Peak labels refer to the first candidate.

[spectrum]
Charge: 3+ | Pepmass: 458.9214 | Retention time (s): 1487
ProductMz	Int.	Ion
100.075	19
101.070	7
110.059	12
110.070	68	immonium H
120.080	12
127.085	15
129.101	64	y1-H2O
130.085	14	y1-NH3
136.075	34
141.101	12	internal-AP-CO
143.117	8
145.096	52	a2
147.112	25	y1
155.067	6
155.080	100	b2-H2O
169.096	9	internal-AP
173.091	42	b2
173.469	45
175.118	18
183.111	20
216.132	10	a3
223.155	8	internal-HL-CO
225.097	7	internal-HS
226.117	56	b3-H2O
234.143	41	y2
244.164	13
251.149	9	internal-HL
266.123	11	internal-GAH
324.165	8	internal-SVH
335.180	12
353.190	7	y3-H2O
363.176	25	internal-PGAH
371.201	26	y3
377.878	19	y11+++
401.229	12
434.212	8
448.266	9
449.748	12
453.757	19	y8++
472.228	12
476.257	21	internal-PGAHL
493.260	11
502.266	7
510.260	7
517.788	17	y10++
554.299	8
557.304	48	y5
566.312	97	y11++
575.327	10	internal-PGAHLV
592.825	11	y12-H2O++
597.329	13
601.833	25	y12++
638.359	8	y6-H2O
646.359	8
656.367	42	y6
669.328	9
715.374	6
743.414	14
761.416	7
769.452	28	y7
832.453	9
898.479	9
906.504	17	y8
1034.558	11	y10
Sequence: ATAPGAHLVSVHSK
Posterior probability: 99%
Other contenders: none found
Formula: C60H99N19O18 | Calculated mass: 1373.7415 Da | Order not fixed by the main ion series: A1-T2, G5-A6, S10-V11

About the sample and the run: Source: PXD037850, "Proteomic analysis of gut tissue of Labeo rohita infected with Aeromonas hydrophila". This one is from Labeo rohita. The proteins had been digested by trypsin. Instrument and fragmentation method: Orbitrap Fusion, HCD.